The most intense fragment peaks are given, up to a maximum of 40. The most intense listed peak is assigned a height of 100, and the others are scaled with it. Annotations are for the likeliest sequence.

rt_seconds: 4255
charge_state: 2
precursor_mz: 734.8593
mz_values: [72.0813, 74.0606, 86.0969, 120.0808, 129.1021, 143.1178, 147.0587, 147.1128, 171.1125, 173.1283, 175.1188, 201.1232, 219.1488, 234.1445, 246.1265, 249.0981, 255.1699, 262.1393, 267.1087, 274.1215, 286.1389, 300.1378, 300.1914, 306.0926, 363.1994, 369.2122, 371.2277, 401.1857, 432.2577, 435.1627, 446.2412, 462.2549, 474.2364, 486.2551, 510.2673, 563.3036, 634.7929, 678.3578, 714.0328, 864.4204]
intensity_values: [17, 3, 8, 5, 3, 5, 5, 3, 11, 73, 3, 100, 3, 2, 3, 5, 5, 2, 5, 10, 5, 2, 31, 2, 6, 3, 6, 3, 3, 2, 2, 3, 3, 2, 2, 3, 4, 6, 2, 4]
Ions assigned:
mz,ion
147.1128,y1 +K
262.1393,y2 +D
462.2549,y4 +SI
563.3036,y5 +T
201.1232,b2 +TV
300.1914,b3 +V
371.2277,b4 +A
486.2551,b5 +D
129.1021,y1-H2O
74.0606,a1
173.1283,a2
143.1178,internal VA-CO
171.1125,internal VA
286.1389,internal VAD
72.0813,immonium V
86.0969,immonium L/I
120.0808,immonium F
Ranking:
- TVVADTGDFTSIDK - confident, 99%
Molecular formula: C63H101N15O25
Monoisotopic mass: 1467.7093 Da
Intensity explained: 76%
Backbone bonds with an ion: 8 of 13
From protein: Transaldolase (CNAG_01984, J9VV89)
Protein's organism: Cryptococcus neoformans
Specificity: one end was not made by the enzyme
Residues whose order the peaks leave open: T1-V2, T6-F9, S11-I12

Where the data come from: The sample was taken from Cryptococcus neoformans VNI. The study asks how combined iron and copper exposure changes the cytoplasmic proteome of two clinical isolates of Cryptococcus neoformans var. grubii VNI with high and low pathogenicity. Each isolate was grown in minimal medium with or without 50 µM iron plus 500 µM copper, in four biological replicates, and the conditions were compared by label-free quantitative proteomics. Recorded for this sample: strain: clinical isolate 2807 (VNI); material: cytoplasmic protein extract of yeast cells; medium: minimal medium. Cleaved with trypsin. MS used: Q Exactive HF.